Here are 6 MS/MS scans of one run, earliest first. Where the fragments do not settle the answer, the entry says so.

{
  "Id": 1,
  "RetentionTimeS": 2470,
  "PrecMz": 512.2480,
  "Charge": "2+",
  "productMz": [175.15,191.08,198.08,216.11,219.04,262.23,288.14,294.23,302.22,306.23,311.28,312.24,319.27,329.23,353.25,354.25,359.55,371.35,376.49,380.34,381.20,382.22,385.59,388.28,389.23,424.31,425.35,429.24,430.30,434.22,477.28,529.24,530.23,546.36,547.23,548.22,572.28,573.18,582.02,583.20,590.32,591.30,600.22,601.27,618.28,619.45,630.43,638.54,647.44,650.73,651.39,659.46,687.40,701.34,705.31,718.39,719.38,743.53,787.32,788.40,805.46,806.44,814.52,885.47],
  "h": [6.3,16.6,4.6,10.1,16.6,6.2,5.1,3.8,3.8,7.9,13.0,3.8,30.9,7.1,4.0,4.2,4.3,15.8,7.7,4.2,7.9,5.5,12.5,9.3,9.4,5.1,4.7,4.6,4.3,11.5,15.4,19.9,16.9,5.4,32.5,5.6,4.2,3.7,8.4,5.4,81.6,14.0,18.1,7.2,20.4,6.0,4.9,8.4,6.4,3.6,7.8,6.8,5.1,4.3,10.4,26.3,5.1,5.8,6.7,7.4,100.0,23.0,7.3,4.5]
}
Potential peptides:
#1 SMSQLASGSR (secure)
Modified residues: none
Chemical formula: C39H70N14O16S
Bonds covered: 8 of 9
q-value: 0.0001
Neutral mass: 1022.481 Da
Assignments: y1 = 175.15; a2 = 191.08; b2 = 219.04; y2 = 262.23; b3-H2O = 288.14; y3-NH3 = 302.22; b3 = 306.23; y3 = 319.27; y4-H2O = 388.28; y4-NH3 = 389.23; b4 = 434.22; y5 = 477.28; b5-H2O = 529.24; b5 = 547.23; b5 13C = 548.22; y6-H2O = 572.28; y6 = 590.32; y6 13C = 591.30; b6-H2O = 600.22; b6 = 618.28; b6 13C = 619.45; b7-H2O = 687.40; y7-NH3 = 701.34; b7 = 705.31; y7 = 718.39; y7 13C = 719.38; y8-H2O = 787.32; y8-NH3 = 788.40; y8 = 805.46; y8 13C = 806.44

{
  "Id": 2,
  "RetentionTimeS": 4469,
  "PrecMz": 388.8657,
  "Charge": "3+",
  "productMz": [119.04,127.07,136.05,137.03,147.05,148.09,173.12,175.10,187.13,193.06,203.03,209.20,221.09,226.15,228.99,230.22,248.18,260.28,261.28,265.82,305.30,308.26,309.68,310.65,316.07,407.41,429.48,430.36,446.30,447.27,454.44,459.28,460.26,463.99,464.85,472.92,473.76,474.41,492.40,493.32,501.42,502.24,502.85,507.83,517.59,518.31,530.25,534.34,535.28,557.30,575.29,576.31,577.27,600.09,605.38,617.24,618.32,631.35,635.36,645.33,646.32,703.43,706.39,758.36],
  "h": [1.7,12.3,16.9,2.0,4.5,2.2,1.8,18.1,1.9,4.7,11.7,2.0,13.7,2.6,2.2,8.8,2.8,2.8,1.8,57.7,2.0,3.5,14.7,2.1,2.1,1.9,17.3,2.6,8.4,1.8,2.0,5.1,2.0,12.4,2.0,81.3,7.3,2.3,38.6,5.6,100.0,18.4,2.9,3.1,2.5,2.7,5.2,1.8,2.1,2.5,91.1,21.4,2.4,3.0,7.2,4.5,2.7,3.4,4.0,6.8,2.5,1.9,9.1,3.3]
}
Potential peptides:
#1 YGSVLDAHFR (secure)
Modified residues: none
Chemical formula: C53H77N15O15
Bonds covered: 8 of 9
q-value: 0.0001
Neutral mass: 1163.575 Da
Assignments: imm. Y = 136.05; y1 = 175.10; a2 = 193.06; b2-H2O = 203.03; b2 = 221.09; y3++ = 230.22; y4++ = 265.82; b3 = 308.26; y7++ = 429.48; y3 = 459.28; y3 13C = 460.26; y8-H2O++ = 463.99; y8++ = 472.92; y9-H2O++ = 492.40; y9++ = 501.42; y4 = 530.25; b6 = 635.36; y5 = 645.33; y5 13C = 646.32; b7 = 706.39; y6 = 758.36

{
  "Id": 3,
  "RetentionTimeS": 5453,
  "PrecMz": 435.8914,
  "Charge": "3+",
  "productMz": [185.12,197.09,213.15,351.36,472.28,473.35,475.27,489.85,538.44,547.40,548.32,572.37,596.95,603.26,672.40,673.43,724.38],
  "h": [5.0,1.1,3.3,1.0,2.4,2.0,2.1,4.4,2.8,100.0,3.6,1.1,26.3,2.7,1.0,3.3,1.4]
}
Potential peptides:
#1 IVDDLFQYHR (secure)
Modified residues: none
Chemical formula: C60H88N16O17
Bonds covered: 5 of 9
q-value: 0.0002
Neutral mass: 1304.652 Da
Assignments: a2 = 185.12; b2 = 213.15; y3 = 475.27; y7++ = 489.85; y8++ = 547.40; y9++ = 596.95; y4 = 603.26

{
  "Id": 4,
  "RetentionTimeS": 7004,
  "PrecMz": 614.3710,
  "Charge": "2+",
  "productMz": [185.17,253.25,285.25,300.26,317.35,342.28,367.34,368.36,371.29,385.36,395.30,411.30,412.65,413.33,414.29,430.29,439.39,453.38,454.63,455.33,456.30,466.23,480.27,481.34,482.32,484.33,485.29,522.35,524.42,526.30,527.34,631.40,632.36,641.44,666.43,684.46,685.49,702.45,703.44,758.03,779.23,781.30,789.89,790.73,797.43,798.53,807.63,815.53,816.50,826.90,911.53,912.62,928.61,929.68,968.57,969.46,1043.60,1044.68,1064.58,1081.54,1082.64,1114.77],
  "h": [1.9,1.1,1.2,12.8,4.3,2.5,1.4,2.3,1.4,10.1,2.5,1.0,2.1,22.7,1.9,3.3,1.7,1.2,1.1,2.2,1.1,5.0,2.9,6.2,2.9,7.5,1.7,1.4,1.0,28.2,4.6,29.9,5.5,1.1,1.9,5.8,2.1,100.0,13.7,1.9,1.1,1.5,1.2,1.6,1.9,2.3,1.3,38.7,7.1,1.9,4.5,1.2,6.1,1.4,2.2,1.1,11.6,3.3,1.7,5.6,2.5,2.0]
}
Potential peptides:
#1 IADLIASNLGIK (secure)
Modified residues: none
Chemical formula: C55H98N14O17
Bonds covered: 10 of 11
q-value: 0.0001
Neutral mass: 1226.727 Da
Assignments: b3 or y3-NH3 = 300.26; y3 = 317.35; a4 = 385.36; b4-H2O = 395.30; b4 or y4-NH3 = 413.33; y4 = 430.29; b5 = 526.30; y6 = 631.40; y6 13C = 632.36; y7 = 702.45; y7 13C = 703.44; y8 = 815.53; y8 13C = 816.50; b9 = 911.53; b9 13C = 912.62; y9 = 928.61; y9 13C = 929.68; b10 = 968.57; b10 13C = 969.46; y10 = 1043.60; y10 13C = 1044.68; b11 = 1081.54; b11 13C = 1082.64; y11 = 1114.77

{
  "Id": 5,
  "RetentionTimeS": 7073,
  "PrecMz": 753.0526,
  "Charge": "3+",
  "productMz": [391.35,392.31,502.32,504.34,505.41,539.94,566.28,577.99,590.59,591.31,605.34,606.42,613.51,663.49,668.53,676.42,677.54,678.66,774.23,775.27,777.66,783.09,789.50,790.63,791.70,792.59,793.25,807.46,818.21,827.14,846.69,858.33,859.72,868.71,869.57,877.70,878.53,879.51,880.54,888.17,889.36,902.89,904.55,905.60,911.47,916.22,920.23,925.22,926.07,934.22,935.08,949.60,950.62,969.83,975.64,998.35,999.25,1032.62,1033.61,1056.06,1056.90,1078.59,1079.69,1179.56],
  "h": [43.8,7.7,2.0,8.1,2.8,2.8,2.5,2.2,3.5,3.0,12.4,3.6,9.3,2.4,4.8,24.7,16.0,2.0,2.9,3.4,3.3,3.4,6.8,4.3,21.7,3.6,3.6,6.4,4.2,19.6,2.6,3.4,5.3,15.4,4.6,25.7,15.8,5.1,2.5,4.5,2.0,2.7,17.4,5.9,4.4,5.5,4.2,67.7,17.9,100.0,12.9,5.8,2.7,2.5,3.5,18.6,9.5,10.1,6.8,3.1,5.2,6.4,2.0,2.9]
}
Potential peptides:
#1 SPMHIQLAAEM[+15.9949]GADIATIPFK (favoured)
#2 SPMHIQIAAEM[+15.9949]GADIATIPFK (outside chance)
Leucine and isoleucine cannot be told apart here.
Neutral mass: 2256.136 Da
Assignments, assuming the first: y3 = 391.35; y3 13C = 392.31; y4 = 504.34; y4 13C = 505.41; b10++ = 539.94; b5 = 566.28; y5 = 605.34; y5 13C = 606.42; b11++ = 613.51; y6 = 676.42; y7 = 789.50; y7 13C = 790.63; b15++ = 791.70; b7 = 807.46; b16++ = 827.14; b17-H2O++ = 868.71; b17++ = 877.70; y8 = 904.55; y8 13C = 905.60; b18-H2O++ = 925.22; b18++ = 934.22; b9 = 949.60; b9 13C = 950.62; y9 = 975.64; y10 = 1032.62; y10 13C = 1033.61; b20++ = 1056.06; b10 = 1078.59; b10 13C = 1079.69; y11 = 1179.56

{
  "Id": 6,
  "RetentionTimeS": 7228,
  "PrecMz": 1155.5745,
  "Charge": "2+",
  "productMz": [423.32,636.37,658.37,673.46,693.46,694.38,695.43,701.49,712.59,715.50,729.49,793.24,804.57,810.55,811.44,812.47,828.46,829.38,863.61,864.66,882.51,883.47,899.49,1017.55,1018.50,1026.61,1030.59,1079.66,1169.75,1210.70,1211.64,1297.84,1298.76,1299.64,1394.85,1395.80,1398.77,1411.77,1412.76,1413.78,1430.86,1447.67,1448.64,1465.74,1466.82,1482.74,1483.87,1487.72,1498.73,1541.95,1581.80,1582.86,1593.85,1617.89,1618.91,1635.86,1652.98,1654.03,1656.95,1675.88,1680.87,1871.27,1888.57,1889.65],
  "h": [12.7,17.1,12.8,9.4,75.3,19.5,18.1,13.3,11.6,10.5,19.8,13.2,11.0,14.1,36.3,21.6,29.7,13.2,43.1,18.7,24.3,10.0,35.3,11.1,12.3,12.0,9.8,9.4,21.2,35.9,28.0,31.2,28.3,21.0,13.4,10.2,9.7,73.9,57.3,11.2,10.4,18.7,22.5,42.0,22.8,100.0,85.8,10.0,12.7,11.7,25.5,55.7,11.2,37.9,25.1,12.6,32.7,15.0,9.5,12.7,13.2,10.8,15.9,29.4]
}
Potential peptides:
#1 NTEEALAVANSSPYGLGGGVFTR (secure)
Modified residues: none
Chemical formula: C100H156N28O35
Bonds covered: 11 of 22
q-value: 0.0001
Neutral mass: 2309.134 Da
Assignments: y3 = 423.32; y6 = 636.37; b6 = 658.37; y7 = 693.46; y7 13C = 694.38; a7 = 701.49; b7 = 729.49; b8-H2O = 810.55; b8-NH3 = 811.44; b8-NH3 13C = 812.47; b8 = 828.46; b8 13C = 829.38; y9 = 863.61; y9 13C = 864.66; b9-NH3 = 882.51; b9-NH3 13C = 883.47; b9 = 899.49; y10 = 1026.61; y12 = 1210.70; y12 13C = 1211.64; y13 = 1297.84; y13 13C = 1298.76; y14 = 1411.77; y14 13C = 1412.76; b14 = 1447.67; y15-NH3 = 1465.74; y15-NH3 13C = 1466.82; y15 = 1482.74; y15 13C = 1483.87; b15-NH3 = 1487.72; y16 = 1581.80; b16 = 1617.89; b16 13C = 1618.91; y17-NH3 = 1635.86; y17 = 1652.98; y17 13C = 1654.03; b17-H2O = 1656.95

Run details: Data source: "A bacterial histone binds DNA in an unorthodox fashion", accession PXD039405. Sample details: organism: Bdellovibrio bacteriovorus; material: cells; extract: sucrose gradient top fraction (soluble cytosolic proteins); method: LTQ Orbitrap Velos, CID, 120 min stepped gradient. Proteins were proteolysed with trypsin. Fragmentation used: CID. Expect fragment mass errors of up to 0.5 m/z.